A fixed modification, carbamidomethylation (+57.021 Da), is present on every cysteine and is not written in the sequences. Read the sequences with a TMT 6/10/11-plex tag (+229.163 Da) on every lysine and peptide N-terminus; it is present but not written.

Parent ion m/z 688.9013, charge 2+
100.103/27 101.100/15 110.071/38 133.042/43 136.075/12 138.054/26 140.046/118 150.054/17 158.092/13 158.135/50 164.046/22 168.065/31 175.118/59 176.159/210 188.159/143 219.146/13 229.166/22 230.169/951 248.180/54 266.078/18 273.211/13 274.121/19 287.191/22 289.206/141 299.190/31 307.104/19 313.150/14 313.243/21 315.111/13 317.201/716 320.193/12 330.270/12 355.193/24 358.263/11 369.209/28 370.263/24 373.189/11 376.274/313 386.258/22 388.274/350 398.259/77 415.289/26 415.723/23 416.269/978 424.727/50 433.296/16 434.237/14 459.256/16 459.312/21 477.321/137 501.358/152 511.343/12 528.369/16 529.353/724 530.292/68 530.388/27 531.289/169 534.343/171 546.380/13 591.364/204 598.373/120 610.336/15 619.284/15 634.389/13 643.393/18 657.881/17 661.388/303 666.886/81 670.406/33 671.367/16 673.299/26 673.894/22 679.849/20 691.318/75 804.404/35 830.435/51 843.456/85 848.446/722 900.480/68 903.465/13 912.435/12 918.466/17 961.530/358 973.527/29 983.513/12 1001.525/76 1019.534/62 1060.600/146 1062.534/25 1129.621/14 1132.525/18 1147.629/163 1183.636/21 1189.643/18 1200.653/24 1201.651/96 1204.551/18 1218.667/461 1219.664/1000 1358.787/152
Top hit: SVICPGGTK
Posterior probability: 0.99
PTMs: only the fixed ones
Chemical formula: C54[13C]8H107N13[15N]2O17S
Monoisotopic mass: 1375.7899 Da
Precursor error: -1.4 ppm
Explained intensity: 61%
Bond coverage: 7 of 8
From protein: dihydropyrimidinase (NEMVEDRAFT_v1g161336, A7RPQ7)
Taxon: Nematostella vectensis
Order taken from the database: C4-P5
What each peak is:
133.042 immonium C(cam)
230.169 whole tag
274.121 internal-IC
289.206 a1
313.150 internal-PGGT
315.111 internal-CPG
317.201 b1
358.263 y1-H2O
373.189 internal-VIC
376.274 y1
388.274 a2
398.259 b2-H2O
415.723 y6-H2O^2+
416.269 b2
424.727 y6^2+
459.312 y2-H2O
477.321 y2
501.358 a3
511.343 b3-H2O
529.353 b3
534.343 y3
591.364 y4
670.406 y5-H2O
671.367 b4-H2O
830.435 y6-H2O
843.456 b6
848.446 y6
900.480 b7
961.530 y7
973.527 a8
983.513 b8-H2O
1001.525 b8
1060.600 y8

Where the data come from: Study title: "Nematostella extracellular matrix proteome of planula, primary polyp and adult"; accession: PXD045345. The sample originates from Nematostella vectensis. Sample details: material: decellularized mesoglea (extracellular matrix). Proteins were cut into peptides with trypsin. MS/MS acquired on Q Exactive.